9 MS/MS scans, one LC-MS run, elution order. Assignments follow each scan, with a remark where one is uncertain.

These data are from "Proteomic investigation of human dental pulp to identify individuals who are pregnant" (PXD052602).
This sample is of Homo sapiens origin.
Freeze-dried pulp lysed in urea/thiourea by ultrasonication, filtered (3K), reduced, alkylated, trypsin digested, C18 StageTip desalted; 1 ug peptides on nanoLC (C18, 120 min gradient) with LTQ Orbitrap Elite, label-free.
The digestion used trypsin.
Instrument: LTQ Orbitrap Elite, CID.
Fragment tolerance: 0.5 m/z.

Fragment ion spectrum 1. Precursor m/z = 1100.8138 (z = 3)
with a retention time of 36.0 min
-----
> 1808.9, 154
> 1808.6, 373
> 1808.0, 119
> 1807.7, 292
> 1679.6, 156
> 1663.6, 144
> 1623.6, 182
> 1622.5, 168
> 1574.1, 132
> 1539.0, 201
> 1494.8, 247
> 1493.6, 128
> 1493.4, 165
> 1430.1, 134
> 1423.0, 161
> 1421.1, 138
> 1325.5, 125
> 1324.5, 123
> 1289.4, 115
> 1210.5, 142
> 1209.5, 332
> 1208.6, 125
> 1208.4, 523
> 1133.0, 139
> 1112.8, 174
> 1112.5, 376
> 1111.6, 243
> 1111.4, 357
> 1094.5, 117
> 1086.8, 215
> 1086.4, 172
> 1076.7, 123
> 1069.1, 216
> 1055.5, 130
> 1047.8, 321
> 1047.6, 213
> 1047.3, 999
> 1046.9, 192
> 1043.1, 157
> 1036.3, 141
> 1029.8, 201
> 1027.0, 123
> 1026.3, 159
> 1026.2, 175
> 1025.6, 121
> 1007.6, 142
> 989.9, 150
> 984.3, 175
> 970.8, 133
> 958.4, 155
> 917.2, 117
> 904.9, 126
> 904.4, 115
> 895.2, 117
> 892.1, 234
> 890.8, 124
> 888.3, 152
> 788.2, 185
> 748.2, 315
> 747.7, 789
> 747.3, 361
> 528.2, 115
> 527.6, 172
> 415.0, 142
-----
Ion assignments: 747.7 y16(2+), 904.4 b20(2+), 1036.3 b12, 1047.3 y22(2+), 1086.4 b24-H2O(2+), 1094.5 y12-NH3, 1111.4 y12, 1133.0 y24(2+), 1208.4 b14, 1421.1 b32(2+), 1493.4 y16, 1574.1 y34(2+), 1622.5 b18 or y35(2+), 1679.6 b19, 1807.7 b20
Best match: GPAGP(ox)P(ox)GGP(ox)GDKGDP(ox)GEDGQP(ox)GPDGPP(ox)GPAGTTGQR - 0.30
Measured neutral mass: 3299.420 Da

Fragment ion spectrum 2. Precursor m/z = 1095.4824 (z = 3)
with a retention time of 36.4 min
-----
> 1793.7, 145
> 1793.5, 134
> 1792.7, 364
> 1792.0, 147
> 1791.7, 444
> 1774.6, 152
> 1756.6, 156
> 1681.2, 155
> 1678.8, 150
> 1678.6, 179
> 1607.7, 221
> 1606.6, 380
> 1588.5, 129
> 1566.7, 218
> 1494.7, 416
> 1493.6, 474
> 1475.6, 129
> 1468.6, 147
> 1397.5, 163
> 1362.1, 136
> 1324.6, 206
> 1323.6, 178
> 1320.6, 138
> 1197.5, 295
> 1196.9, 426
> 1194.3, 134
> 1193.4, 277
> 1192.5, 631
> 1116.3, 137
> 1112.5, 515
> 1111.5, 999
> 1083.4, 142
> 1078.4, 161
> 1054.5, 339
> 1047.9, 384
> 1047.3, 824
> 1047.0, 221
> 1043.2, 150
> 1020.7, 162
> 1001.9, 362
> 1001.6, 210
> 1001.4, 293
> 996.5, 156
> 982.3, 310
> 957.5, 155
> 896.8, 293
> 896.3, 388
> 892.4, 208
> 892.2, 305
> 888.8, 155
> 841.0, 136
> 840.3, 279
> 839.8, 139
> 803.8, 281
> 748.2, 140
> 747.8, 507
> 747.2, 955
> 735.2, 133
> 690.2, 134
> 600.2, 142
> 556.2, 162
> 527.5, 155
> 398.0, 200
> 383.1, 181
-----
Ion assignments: 556.2 y12(2+), 690.2 y7, 747.2 y16(2+), 803.8 b18(2+), 840.3 y18(2+), 888.8 y19-NH3(2+) or y19-H2O(2+), 892.2 b11, 896.3 b20(2+), 957.5 y10, 1001.4 y32(3+), 1020.7 y33(3+) or b23-H2O(2+), 1047.3 y22(2+), 1054.5 y11, 1078.4 b24-H2O(2+), 1111.5 y12, 1112.5 y12 13C, 1116.3 b25(2+), 1192.5 b14, 1193.4 b14 13C, 1196.9 y25(2+), 1323.6 y14, 1324.6 b30-H2O(2+), 1362.1 b31(2+), 1475.6 y16-H2O, 1493.6 y16, 1494.7 y16 13C, 1606.6 b18, 1607.7 b18 13C, 1678.6 y18, 1774.6 b20-NH3, 1791.7 b20
Best match: GPAGPP(ox)GGP(ox)GDKGDP(ox)GEDGQP(ox)GPDGPPGP(ox)AGTTGQR - 0.20; or GPAGP(ox)PGGP(ox)GDKGDP(ox)GEDGQP(ox)GPDGPP(ox)GPAGTTGQR - 0.15
Same sequence; the site is what is uncertain.
Measured neutral mass: 3283.425 Da

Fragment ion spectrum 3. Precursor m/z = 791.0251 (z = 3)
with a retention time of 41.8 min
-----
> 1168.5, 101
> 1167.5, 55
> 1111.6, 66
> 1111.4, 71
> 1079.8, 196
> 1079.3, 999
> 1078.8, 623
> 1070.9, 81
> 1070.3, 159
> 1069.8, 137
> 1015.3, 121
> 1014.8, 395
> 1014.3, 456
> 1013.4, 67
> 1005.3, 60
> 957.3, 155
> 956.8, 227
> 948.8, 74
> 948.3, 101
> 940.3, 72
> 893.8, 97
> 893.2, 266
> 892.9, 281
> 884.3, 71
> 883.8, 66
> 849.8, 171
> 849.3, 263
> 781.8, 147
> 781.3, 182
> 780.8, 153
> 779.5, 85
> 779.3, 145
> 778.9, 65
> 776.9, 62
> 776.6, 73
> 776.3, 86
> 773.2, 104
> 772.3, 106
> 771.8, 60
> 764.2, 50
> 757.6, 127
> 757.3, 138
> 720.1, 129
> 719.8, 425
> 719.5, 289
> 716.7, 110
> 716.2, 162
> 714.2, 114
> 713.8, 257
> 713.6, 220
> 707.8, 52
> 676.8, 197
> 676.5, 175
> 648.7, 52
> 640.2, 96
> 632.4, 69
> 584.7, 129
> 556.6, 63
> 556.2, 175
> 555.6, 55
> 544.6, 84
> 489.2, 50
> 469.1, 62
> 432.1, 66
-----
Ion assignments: 432.1 y3, 676.8 y16(3+), 716.2 y11(2+), 719.8 y17(3+), 757.6 y18(3+), 781.3 y12(2+), 849.3 y13(2+), 892.9 y14(2+), 940.3 b8, 956.8 y15(2+), 1014.3 y16(2+), 1079.3 y17(2+)
Best match: TLEN(deam)QSHETLERENQEC(cam)PR - 0.55; or TLENQ(deam)SHETLERENQEC(cam)PR - 0.30
Same sequence; the site is what is uncertain.
Protein's organism: Homo sapiens
Measured neutral mass: 2370.053 Da

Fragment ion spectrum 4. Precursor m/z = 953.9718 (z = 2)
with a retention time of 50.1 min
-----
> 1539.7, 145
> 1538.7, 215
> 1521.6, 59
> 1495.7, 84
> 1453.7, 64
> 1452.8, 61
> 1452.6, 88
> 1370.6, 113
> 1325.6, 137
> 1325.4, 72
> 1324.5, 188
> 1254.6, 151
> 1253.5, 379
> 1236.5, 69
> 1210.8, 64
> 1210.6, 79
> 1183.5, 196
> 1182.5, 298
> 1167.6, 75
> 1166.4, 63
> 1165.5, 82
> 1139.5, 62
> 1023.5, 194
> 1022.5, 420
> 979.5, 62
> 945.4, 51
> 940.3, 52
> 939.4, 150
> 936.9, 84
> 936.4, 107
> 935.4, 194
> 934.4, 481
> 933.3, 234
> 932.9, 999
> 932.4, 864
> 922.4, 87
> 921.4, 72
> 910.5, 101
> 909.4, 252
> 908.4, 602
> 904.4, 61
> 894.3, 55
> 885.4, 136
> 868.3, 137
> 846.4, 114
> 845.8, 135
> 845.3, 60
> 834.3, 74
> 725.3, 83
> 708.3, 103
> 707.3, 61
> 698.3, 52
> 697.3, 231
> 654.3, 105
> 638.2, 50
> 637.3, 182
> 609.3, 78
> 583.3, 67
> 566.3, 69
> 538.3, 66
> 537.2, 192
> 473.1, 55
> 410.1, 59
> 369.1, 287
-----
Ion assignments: 369.1 y3, 537.2 y5, 538.3 y5 13C, 566.3 b6-NH3, 583.3 b6, 637.3 b7-NH3, 638.2 b7-NH3 13C, 654.3 b7, 697.3 y6, 698.3 y6 13C, 707.3 b8-H2O, 708.3 b8-NH3, 725.3 b8, 868.3 b9-NH3, 885.4 b9, 904.4 y17(2+), 934.4 y8-NH3, 935.4 y8-NH3 13C, 939.4 b10-NH3, 940.3 b10-NH3 13C, 1022.5 y9, 1023.5 y9 13C, 1165.5 y10-NH3, 1166.4 y10-NH3 13C, 1182.5 y10, 1183.5 y10 13C, 1210.6 b12, 1236.5 y11-NH3, 1253.5 y11, 1254.6 y11 13C, 1324.5 y12, 1325.4 y12 13C, 1370.6 b13, 1452.6 y13, 1521.6 b15-NH3, 1538.7 b15, 1539.7 b15 13C
Best match: VGLNAQAAC(cam)APR(cit)C(cam)PAPPR - 0.90
Calculated monoisotopic mass: 1905.9302 Da
Protein's organism: Homo sapiens
Measured neutral mass: 1905.929 Da

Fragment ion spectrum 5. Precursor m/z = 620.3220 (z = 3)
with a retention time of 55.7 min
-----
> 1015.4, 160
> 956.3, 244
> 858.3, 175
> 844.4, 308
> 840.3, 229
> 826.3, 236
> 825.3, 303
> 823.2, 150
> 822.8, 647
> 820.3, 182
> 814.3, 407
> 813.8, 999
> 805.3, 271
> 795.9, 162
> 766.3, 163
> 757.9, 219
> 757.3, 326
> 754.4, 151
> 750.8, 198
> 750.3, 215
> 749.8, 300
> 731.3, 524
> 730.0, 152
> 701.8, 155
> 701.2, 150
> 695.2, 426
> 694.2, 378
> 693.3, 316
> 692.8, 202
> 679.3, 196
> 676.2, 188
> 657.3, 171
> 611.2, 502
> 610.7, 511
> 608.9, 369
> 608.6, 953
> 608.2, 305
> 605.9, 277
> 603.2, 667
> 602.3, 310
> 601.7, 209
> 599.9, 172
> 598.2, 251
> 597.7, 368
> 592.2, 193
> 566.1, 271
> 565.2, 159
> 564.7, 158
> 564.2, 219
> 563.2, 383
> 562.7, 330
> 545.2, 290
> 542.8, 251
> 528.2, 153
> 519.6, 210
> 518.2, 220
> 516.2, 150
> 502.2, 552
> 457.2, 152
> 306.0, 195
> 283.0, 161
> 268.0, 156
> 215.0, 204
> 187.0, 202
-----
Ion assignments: 187.0 a2, 215.0 b2, 457.2 b4, 502.2 y6, 528.2 b5, 545.2 y11(2+), 564.7 b10(2+), 602.3 y12(2+), 603.2 y7, 657.3 b6, 679.3 b12(2+), 701.8 y14(2+), 731.3 y8, 754.4 b7-NH3, 766.3 y15(2+), 822.8 y16(2+), 840.3 b8-H2O, 844.4 y9, 858.3 b8, 1015.4 b9
Best match: TLLEAENSR(cit)LQTPGGGSK - 0.75; or TLLEAEN(deam)SRLQTPGGGSK - 0.15
Same sequence; the site is what is uncertain.
Protein's organism: Homo sapiens
Measured neutral mass: 1857.944 Da

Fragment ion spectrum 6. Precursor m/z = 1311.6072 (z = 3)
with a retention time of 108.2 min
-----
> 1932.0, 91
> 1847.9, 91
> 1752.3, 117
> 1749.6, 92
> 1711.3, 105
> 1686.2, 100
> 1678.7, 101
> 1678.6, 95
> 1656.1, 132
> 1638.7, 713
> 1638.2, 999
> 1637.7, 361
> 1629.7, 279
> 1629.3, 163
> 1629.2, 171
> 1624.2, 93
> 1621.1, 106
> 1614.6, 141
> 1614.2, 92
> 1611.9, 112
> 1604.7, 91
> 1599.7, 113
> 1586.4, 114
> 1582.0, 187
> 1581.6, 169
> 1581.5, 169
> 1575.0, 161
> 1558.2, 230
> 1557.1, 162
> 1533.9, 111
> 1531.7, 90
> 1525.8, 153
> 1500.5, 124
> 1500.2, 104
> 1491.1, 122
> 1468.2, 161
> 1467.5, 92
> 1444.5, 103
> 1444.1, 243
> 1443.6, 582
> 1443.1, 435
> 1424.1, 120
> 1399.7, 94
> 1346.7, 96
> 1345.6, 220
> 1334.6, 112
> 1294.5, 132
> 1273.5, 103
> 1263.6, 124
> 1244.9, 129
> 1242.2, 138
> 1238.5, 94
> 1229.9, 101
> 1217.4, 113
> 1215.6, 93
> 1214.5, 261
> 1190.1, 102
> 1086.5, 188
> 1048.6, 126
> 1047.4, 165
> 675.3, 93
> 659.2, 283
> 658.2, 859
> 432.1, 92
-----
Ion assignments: 432.1 y3, 658.2 y5, 659.2 y5 13C, 1086.5 y9, 1214.5 y10, 1215.6 y10 13C, 1244.9 b24(2+), 1294.5 b25(2+), 1345.6 y11, 1346.7 y11 13C, 1424.1 b27(2+), 1443.6 y27(2+), 1467.5 b28(2+), 1500.2 y28(2+), 1557.1 y29(2+), 1582.0 b30(2+), 1604.7 y30-H2O(2+), 1614.2 y30(2+), 1629.2 b31-H2O(2+), 1638.2 b31(2+), 1678.6 y31(2+)
Best match: AFEETQ(deam)IDIPGGGSHGGSTMSLWEVMQSDLIPEEQR - 0.45; or AFEETQIDIPGGGSHGGSTMSLWEVMQSDLIPEEQR at M+1 - 0.05
A deamidated peptide is hard to tell from a heavier isotope of the unmodified one.
Measured neutral mass: 3931.800 Da

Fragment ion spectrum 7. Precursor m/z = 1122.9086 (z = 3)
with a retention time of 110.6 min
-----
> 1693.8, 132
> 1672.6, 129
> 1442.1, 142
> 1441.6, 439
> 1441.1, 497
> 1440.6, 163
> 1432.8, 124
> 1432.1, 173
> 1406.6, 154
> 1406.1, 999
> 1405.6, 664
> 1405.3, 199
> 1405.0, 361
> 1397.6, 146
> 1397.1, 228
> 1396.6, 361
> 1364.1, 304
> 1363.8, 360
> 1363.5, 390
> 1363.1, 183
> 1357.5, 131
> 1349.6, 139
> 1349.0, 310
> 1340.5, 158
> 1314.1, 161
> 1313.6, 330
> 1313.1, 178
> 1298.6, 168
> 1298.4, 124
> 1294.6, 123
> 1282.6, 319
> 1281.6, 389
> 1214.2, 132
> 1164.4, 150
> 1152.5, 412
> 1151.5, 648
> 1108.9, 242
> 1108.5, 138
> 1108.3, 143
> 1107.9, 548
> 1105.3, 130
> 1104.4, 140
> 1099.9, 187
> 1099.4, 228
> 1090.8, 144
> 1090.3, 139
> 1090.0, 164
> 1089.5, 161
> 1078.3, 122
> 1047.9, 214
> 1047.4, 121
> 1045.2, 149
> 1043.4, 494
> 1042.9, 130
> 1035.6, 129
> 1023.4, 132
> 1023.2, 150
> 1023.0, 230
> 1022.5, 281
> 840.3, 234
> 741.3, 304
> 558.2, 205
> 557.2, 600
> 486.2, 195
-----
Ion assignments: 486.2 y4, 557.2 y5, 558.2 y5 13C, 741.3 y7, 840.3 y8, 1043.4 y19(2+), 1078.3 y20(2+), 1099.4 b20-H2O(2+), 1108.3 b20(2+), 1151.5 y11, 1152.5 y11 13C, 1298.6 y12, 1313.6 b24(2+), 1349.0 b25(2+), 1396.6 b26-H2O(2+), 1406.1 b26(2+), 1441.1 b27(2+), 1672.6 y16
Best match: RVIN(deam)LPLDSMAAPWETGDTFPDVVAIAPDVR - 0.55; or R(cit)VINLPLDSMAAPWETGDTFPDVVAIAPDVR - 0.10; or RVINLPLDSMAAPWETGDTFPDVVAIAPDVR at M+1 - 0.10
Measured neutral mass: 3365.704 Da

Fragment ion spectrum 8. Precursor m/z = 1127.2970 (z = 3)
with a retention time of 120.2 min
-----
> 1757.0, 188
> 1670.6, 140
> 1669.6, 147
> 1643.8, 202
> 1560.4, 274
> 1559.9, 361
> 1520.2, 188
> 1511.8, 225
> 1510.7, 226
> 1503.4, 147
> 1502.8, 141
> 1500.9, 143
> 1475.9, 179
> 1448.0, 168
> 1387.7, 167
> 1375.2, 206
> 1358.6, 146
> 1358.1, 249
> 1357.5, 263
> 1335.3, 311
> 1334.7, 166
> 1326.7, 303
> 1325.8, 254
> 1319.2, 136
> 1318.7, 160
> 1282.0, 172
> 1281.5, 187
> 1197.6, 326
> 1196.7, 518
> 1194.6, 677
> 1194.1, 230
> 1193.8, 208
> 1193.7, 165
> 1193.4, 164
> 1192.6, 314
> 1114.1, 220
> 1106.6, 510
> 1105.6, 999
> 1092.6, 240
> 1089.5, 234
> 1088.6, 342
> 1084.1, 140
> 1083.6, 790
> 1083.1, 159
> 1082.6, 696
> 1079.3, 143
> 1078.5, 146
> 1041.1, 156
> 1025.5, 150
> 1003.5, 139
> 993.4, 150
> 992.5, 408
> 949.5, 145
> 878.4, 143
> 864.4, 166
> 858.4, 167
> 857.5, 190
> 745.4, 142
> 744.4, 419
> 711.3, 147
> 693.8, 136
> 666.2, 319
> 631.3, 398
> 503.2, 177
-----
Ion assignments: 503.2 y4, 631.3 y5, 744.4 y6, 745.4 y6 13C, 857.5 y7, 1082.6 y9, 1083.6 b20-H2O(2+), 1088.6 b10-H2O, 1092.6 b20(2+), 1194.6 y21(2+), 1196.7 y10, 1197.6 y10 13C, 1318.7 b24(2+), 1325.8 y11, 1335.3 y24(2+), 1375.2 b25(2+), 1387.7 b13, 1500.9 b14, 1503.4 b27(2+), 1510.7 y13, 1511.8 y13 13C, 1520.2 y27(2+), 1559.9 b28(2+), 1757.0 b16
Best match: QVIQQN(deam)PALLPALLQQLGQENPQLLQQISR - 0.15; or QVIQQNPALLPALLQ(deam)QLGQENPQLLQQISR - 0.15; or QVIQQNPALLPALLQQ(deam)LGQENPQLLQQISR - 0.10; or QVIQQNPALLPALLQQLGQ(deam)ENPQLLQQISR - 0.10
Same sequence; the site is what is uncertain.
Measured neutral mass: 3378.869 Da

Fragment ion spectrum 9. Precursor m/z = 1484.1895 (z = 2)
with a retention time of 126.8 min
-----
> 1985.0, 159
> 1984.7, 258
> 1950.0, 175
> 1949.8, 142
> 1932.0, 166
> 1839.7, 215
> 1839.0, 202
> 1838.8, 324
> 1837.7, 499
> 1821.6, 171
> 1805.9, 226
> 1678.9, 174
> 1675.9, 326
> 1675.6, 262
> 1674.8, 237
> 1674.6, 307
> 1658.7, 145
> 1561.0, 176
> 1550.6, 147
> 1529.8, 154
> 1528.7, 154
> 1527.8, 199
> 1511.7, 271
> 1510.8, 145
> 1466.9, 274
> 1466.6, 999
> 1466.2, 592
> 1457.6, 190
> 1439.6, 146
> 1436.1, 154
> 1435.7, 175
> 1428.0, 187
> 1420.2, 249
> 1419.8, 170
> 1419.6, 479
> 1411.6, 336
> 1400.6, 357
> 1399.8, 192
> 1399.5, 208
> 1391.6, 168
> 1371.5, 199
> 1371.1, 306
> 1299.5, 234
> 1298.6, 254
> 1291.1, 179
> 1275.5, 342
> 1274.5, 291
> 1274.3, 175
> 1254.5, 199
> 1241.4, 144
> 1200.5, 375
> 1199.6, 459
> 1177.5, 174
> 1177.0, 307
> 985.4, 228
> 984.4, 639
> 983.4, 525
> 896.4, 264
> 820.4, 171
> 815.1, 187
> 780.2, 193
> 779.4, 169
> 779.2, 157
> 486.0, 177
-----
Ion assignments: 486.0 b4, 815.1 b7, 820.4 y7, 896.4 b8-H2O, 983.4 y8, 984.4 y16(2+), 1177.0 y20(2+), 1199.6 y10, 1200.5 y10 13C, 1274.5 b11-H2O, 1275.5 b11-NH3, 1291.1 y22(2+), 1298.6 y11, 1299.5 y11 13C, 1371.1 y23(2+), 1399.5 y12, 1419.6 y24(2+), 1439.6 b12, 1511.7 y13-NH3, 1550.6 b13-H2O, 1658.7 y14-NH3, 1675.9 y14, 1838.8 y15, 1949.8 y16-NH3, 1984.7 b17
Best match: EPC(cam)VESLVSQYFQ(deam)TVTDYGKDLMEK - 0.80
Measured neutral mass: 2966.364 Da